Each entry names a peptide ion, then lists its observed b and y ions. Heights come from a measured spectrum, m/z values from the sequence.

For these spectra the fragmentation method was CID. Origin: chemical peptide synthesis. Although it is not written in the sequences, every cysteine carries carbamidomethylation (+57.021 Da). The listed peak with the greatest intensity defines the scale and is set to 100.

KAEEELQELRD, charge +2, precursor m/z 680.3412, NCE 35
Ion at 200.139, int. 2.0 [b2]
Ion at 290.146, int. 13.0 [y2]
Ion at 294.137, int. 3.0 [b5++]
Ion at 329.182, int. 7.0 [b3]
Ion at 387.211, int. 1.0 [y6++]
Ion at 403.230, int. 62.0 [y3]
Ion at 458.225, int. 7.0 [b4]
Ion at 532.273, int. 36.0 [y4]
Ion at 535.772, int. 2.0 [b9++]
Ion at 587.267, int. 14.0 [b5]
Ion at 613.822, int. 100.0 [b10++]
Ion at 616.294, int. 2.0 [y10++]
Ion at 660.331, int. 42.0 [y5]
Ion at 700.351, int. 15.0 [b6]
Ion at 773.415, int. 63.0 [y6]
Ion at 828.410, int. 15.0 [b7]
Ion at 902.458, int. 55.0 [y7]
Ion at 957.452, int. 44.0 [b8]
Ion at 1031.500, int. 50.0 [y8]
Ion at 1070.536, int. 14.0 [b9]
Ion at 1160.543, int. 57.0 [y9]
Ion at 1231.580, int. 84.0 [y10]

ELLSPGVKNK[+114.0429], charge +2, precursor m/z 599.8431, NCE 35
Ion at 243.134, int. 19.0 [b2]
Ion at 261.156, int. 7.0 [y1]
Ion at 330.195, int. 4.0 [y5++]
Ion at 356.218, int. 12.0 [b3]
Ion at 375.199, int. 9.0 [y2]
Ion at 378.722, int. 16.0 [y6++]
Ion at 412.747, int. 1.0 [b8++]
Ion at 422.238, int. 11.0 [y7++]
Ion at 443.250, int. 20.0 [b4]
Ion at 469.769, int. 6.0 [b9++]
Ion at 478.780, int. 20.0 [y8++]
Ion at 503.294, int. 16.0 [y3]
Ion at 535.322, int. 43.0 [y9++]
Ion at 540.303, int. 6.0 [b5]
Ion at 659.383, int. 9.0 [y5]
Ion at 696.393, int. 12.0 [b7]
Ion at 756.436, int. 100.0 [y6]
Ion at 824.488, int. 5.0 [b8]
Ion at 843.468, int. 43.0 [y7]
Ion at 938.531, int. 9.0 [b9]
Ion at 956.552, int. 27.0 [y8]
Ion at 1069.636, int. 2.0 [y9]

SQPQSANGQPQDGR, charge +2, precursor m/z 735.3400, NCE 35
Ion at 232.140, int. 1.0 [y2]
Ion at 572.279, int. 19.0 [y5]
Ion at 599.278, int. 2.0 [b6]
Ion at 627.795, int. 100.0 [y12++]
Ion at 700.337, int. 1.0 [y6]
Ion at 757.359, int. 3.0 [y7]
Ion at 871.402, int. 4.0 [y8]
Ion at 898.401, int. 6.0 [b9]
Ion at 942.439, int. 2.0 [y9]
Ion at 1029.471, int. 4.0 [y10]
Ion at 1238.540, int. 2.0 [b12]
Ion at 1254.582, int. 5.0 [y12]

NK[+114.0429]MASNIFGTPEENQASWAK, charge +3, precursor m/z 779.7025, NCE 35
Ion at 244.618, int. 2.0 [b3++]
Ion at 345.682, int. 2.0 [y6++]
Ion at 357.188, int. 8.0 [b2]
Ion at 380.674, int. 1.0 [b6++]
Ion at 402.704, int. 2.0 [y7++]
Ion at 404.229, int. 7.0 [y3]
Ion at 437.216, int. 3.0 [b7++]
Ion at 467.225, int. 2.0 [y8++]
Ion at 488.229, int. 7.0 [b3]
Ion at 491.261, int. 10.0 [y4]
Ion at 510.750, int. 6.0 [b8++]
Ion at 531.746, int. 5.0 [y9++]
Ion at 539.261, int. 6.0 [b9++]
Ion at 559.266, int. 7.0 [b4]
Ion at 562.298, int. 10.0 [y5]
Ion at 580.273, int. 100.0 [y10++]
Ion at 589.785, int. 16.0 [b10++]
Ion at 630.796, int. 16.0 [y11++]
Ion at 638.311, int. 4.0 [b11++]
Ion at 646.298, int. 5.0 [b5]
Ion at 659.307, int. 22.0 [y12++]
Ion at 690.357, int. 6.0 [y6]
Ion at 702.832, int. 6.0 [b12++]
Ion at 732.841, int. 21.0 [y13++]
Ion at 760.341, int. 10.0 [b6]
Ion at 767.354, int. 9.0 [b13++]
Ion at 789.383, int. 3.0 [y14++]
Ion at 804.400, int. 9.0 [y7]
Ion at 824.375, int. 5.0 [b14++]
Ion at 846.405, int. 5.0 [y15++]
Ion at 873.425, int. 19.0 [b7]
Ion at 888.404, int. 7.0 [b15++]
Ion at 889.921, int. 6.0 [y16++]
Ion at 923.923, int. 3.0 [b16++]
Ion at 925.439, int. 7.0 [y17++]
Ion at 933.442, int. 10.0 [y8]
Ion at 967.439, int. 6.0 [b17++]
Ion at 990.960, int. 4.0 [y18++]
Ion at 1020.493, int. 18.0 [b8]
Ion at 1060.479, int. 10.0 [b18++]
Ion at 1062.485, int. 8.0 [y9]
Ion at 1077.515, int. 7.0 [b9]
Ion at 1095.997, int. 6.0 [b19++]
Ion at 1112.029, int. 3.0 [y19++]
Ion at 1159.538, int. 30.0 [y10]
Ion at 1178.562, int. 21.0 [b10]
Ion at 1260.585, int. 1.0 [y11]
Ion at 1275.615, int. 2.0 [b11]
Ion at 1317.607, int. 6.0 [y12]

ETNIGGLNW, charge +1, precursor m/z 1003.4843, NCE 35
Ion at 319.140, int. 7.9 [y2]
Ion at 345.140, int. 3.4 [b3]
Ion at 432.224, int. 3.4 [y3]
Ion at 458.225, int. 10.1 [b4]
Ion at 489.246, int. 7.9 [y4]
Ion at 515.246, int. 6.7 [b5]
Ion at 546.267, int. 59.6 [y5]
Ion at 572.267, int. 13.5 [b6]
Ion at 659.351, int. 48.3 [y6]
Ion at 685.352, int. 89.9 [b7]
Ion at 773.394, int. 42.7 [y7]
Ion at 799.394, int. 100.0 [b8]
Ion at 874.442, int. 2.2 [y8]

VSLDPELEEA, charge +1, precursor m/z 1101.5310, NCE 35
Ion at 461.224, int. 2.0 [y4]
Ion at 641.314, int. 10.0 [b6]
Ion at 687.320, int. 75.0 [y6]
Ion at 754.398, int. 41.0 [b7]
Ion at 802.346, int. 17.0 [y7]
Ion at 883.441, int. 90.0 [b8]
Ion at 915.431, int. 12.0 [y8]
Ion at 1002.463, int. 3.0 [y9]
Ion at 1012.483, int. 100.0 [b9]

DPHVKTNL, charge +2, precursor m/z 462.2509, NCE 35
Ion at 347.193, int. 1.0 [y3]
Ion at 356.211, int. 62.0 [y6++]
Ion at 404.737, int. 100.0 [y7++]
Ion at 475.287, int. 1.0 [y4]
Ion at 574.356, int. 2.0 [y5]